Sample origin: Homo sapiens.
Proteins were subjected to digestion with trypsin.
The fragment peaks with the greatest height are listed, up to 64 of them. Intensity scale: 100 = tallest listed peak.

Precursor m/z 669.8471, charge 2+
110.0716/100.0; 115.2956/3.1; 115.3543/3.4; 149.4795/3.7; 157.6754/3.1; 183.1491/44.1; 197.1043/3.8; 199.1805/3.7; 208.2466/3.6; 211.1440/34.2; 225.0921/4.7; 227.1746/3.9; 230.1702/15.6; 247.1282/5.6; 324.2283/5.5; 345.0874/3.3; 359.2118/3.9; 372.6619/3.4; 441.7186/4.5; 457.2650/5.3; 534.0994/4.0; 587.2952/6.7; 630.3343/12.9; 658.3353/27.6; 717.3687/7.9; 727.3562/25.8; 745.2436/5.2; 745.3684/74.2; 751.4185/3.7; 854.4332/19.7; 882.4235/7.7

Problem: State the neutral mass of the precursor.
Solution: In daltons, 1337.680, from (m/z − 1.00728) × 2.

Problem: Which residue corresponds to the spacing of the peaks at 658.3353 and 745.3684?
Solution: Gap: 87.0331 | Match: serine (S) | Residue mass: 87.0320

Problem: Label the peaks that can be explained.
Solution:
  247.13 y2
  457.27 y4
  359.21 b1
  587.30 b4
  658.34 b5
  745.37 b6
  882.42 b7
  441.72 b7²⁺
  727.36 b6-H2O
  717.37 a6
  854.43 a7
  183.15 internal PL-CO
  199.18 internal LL-CO
  211.14 internal PL
  227.17 internal LL
  324.23 internal PLL
  110.07 imm H
  230.17 tag ion

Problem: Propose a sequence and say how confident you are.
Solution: {"[TMT6plex]-ENGGASHPLLD": "99%"}

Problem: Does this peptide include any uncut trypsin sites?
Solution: No.

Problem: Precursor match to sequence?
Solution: Referenced to the computed m/z of 669.8462, the error is +1.4 ppm.

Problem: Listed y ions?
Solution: y2 and y4.

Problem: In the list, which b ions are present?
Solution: b1, b4, b5, b6 and b7.